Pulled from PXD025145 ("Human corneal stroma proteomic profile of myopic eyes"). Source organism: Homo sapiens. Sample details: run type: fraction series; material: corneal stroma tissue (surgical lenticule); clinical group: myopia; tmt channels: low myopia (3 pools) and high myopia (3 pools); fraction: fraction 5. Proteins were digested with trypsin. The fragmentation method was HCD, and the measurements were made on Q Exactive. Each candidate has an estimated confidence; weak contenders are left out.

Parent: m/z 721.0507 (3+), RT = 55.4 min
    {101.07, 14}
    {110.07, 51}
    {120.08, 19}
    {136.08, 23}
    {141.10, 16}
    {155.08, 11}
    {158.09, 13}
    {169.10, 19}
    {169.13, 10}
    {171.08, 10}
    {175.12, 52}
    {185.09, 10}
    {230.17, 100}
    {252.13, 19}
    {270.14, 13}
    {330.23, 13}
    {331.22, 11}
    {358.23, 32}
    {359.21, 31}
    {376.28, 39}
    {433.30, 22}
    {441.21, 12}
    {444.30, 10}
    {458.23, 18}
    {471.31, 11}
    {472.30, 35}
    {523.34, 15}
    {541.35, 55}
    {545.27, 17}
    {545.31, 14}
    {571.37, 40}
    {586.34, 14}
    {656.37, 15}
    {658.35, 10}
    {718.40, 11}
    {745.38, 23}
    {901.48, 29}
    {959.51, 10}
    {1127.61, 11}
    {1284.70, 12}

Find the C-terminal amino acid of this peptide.
R, that is, arginine.

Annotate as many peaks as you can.
175.12 (y1 +R); 458.23 (y4 +PGE); 545.27 (y5 +S); 658.35 (y6 +L); 745.38 (y7 +S); 959.51 (y9 +TL); 1127.61 (y11 +PA); 359.21 (b1 +[TMT6plex]-E); 472.30 (b2 +I); 571.37 (b3 +V); 718.40 (b4 +M[Oxidation]); 158.09 (y1-NH3); 441.21 (y4-NH3); 331.22 (a1); 444.30 (a2); 252.13 (int. PAT-H2O); 270.14 (int. PAT); 101.07 (imm Q); 230.17 (cleaved tag)

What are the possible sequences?
[TMT6plex]-EIVM[Oxidation]TQSPATLSLSPGER
Confidence: very strong
Also possible: none

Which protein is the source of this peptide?
Immunoglobulin kappa variable 3D-7 (IGKV3D-7, A0A0C4DH55), residues 24 to 41.